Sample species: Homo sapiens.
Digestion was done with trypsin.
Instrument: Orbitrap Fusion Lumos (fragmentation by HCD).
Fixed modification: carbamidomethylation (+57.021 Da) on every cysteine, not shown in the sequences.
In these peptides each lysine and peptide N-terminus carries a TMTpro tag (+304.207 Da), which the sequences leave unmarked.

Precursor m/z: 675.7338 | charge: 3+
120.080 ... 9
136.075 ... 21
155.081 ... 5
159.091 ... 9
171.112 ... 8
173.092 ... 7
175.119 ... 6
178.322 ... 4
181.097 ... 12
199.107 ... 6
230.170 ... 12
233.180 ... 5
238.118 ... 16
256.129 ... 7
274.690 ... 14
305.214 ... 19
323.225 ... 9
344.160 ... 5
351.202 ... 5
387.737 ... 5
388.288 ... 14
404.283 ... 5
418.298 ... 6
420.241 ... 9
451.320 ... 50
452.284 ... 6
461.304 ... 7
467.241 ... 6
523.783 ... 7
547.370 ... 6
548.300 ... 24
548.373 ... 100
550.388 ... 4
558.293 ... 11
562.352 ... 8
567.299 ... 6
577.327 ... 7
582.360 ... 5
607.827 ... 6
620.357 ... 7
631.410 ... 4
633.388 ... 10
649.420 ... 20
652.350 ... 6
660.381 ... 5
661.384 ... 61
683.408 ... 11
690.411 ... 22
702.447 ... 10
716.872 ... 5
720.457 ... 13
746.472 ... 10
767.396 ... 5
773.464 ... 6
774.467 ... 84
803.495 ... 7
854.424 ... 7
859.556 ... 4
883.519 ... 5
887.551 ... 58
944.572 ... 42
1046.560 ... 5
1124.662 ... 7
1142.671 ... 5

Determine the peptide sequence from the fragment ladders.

Precursor neutral mass is 2024.180 Da (m/z 675.7338, charge state 3+).

y series from the C-terminal end, starting value H2O + H+ (19.018):
y1 451.320: +432.302 = K(+304.21)
y2 548.373: +97.053 = P
y3 649.420: +101.047 = T
y4 720.457: +71.037 = A
y5 883.519: +163.062 = Y
Interval from the last y ion to the full peptide (MH+): 1141.67 = a gap of unknown composition

b ladder, starting at 1.007 for a proton, read from the N-terminus:
b1 420.241: +419.234 = D with the terminal +304.21
b2 548.300: +128.059 = Q
b3 661.384: +113.084 = L/I
b4 774.467: +113.083 = L/I
b5 887.551: +113.084 = L/I
b6 944.572: +57.021 = G
b8 1142.671: +198.099 = possibly P + T

These singly charged ions give only part of the sequence: DQLLLG<gap 198.099>YATPK. Any L could be I.

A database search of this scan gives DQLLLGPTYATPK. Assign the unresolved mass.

198.099 = PT (calculated 198.100)
Peptide mass: 2024.180 Da (calculated).

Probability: 99%
Annotation: 136.075 (imm(Y)) | 155.081 (internal GP) | 171.112 (internal LG) | 173.092 (internal AT) | 181.097 (internal PT-H2O) | 199.107 (internal PT) | 238.118 (internal GPT-H2O) | 256.129 (internal GPT) | 274.690 (y2^2) | 305.214 (tag ion) | 420.241 (b1) | 451.320 (y1) | 548.300 (b2) | 548.373 (y2) | 631.410 (y3-H2O) | 633.388 (a3) | 649.420 (y3) | 661.384 (b3) | 702.447 (y4-H2O) | 720.457 (y4) | 746.472 (a4) | 774.467 (b4) | 859.556 (a5) | 883.519 (y5) | 887.551 (b5) | 944.572 (b6) | 1124.662 (b8-H2O) | 1142.671 (b8)